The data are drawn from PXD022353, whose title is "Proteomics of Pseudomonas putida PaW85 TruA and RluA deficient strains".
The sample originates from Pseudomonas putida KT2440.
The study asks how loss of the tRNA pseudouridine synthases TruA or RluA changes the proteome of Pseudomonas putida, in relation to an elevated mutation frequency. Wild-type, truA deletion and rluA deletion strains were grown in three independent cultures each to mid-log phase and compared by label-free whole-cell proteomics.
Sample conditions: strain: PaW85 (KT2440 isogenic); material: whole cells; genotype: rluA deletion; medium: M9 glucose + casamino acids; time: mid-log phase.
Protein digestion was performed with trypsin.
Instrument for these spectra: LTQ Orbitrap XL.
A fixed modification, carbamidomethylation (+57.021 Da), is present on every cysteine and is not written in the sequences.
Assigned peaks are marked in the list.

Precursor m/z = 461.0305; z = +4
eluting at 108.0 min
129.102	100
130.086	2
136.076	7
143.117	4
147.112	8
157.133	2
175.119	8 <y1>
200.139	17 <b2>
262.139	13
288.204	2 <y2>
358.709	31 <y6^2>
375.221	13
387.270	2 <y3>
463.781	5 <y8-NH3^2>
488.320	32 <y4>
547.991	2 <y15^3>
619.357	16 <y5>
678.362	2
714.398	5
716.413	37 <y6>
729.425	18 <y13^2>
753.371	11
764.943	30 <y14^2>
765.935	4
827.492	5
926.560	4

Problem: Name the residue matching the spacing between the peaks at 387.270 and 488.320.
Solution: The difference is 101.050, which corresponds to threonine (T), residue mass 101.048.

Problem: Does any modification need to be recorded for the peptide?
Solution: Negative.

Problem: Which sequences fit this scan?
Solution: AKIAGFRPGKVPMTVIR, 99%

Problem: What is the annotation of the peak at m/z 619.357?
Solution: The peak at m/z 619.357 comes from y5, that is, the last 5 residues (MTVIR), charge 1+.

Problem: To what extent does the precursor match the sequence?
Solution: +3.2 ppm, based on a calculated m/z of 461.0290.

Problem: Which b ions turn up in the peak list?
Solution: b2.